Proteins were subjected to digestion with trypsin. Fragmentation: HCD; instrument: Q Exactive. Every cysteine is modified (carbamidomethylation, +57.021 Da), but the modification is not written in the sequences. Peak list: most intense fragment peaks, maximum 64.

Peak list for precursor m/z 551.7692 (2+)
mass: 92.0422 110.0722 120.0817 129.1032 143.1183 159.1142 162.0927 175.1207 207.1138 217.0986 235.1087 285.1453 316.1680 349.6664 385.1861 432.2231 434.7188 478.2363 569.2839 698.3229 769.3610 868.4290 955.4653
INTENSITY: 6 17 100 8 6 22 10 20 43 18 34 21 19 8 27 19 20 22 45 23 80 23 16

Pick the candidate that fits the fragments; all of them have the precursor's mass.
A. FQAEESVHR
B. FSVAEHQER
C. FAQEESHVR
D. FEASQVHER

B; FSVAEHQER.

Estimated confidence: 99%
Interpreted peaks: 110.0722 = imm(H) | 120.0817 = imm(F) | 175.1207 = y1 | 207.1138 = a2 | 217.0986 = b2-H2O | 235.1087 = b2 | 285.1453 = y4^2 | 316.1680 = b3-H2O | 349.6664 = y5^2 | 385.1861 = y6^2 | 432.2231 = y3 | 434.7188 = y7^2 | 478.2363 = y8^2 | 569.2839 = y4 | 698.3229 = y5 | 769.3610 = y6 | 868.4290 = y7 | 955.4653 = y8